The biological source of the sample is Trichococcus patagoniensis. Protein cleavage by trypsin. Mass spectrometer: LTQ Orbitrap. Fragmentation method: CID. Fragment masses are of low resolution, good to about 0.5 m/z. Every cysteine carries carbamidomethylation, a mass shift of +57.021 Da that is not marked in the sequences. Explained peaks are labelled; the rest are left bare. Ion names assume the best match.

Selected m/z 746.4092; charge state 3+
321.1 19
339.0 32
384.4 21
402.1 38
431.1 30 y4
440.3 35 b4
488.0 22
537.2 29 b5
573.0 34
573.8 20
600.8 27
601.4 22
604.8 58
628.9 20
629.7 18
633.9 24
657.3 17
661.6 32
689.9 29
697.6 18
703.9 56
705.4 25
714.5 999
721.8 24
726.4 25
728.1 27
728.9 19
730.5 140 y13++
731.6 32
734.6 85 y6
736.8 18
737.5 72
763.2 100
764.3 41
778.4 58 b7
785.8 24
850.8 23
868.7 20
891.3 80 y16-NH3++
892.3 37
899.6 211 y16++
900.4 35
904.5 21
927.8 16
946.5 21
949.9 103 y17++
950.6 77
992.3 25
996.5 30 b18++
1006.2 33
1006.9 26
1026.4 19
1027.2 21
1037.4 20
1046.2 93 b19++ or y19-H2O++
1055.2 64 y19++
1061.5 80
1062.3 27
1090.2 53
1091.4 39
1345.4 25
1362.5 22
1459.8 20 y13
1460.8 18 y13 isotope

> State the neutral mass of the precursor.
Neutral mass = 3 × (m/z − 1.00728) = 2236.206 Da.

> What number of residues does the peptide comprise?
Its length is 20 residues.

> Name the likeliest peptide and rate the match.
KPITPLQPPSDEEAFRGQVK
Probability: 0.99
Alternative assignments: none in contention

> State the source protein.
DEAD-box ATP-dependent RNA helicase CshA (cshA, A0A2T5IF61), residues 360 to 379.

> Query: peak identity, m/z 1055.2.
m/z 1055.2 is assigned as y19++, that is, the last 19 residues (PITPLQPPSDEEAFRGQVK), charge 2+.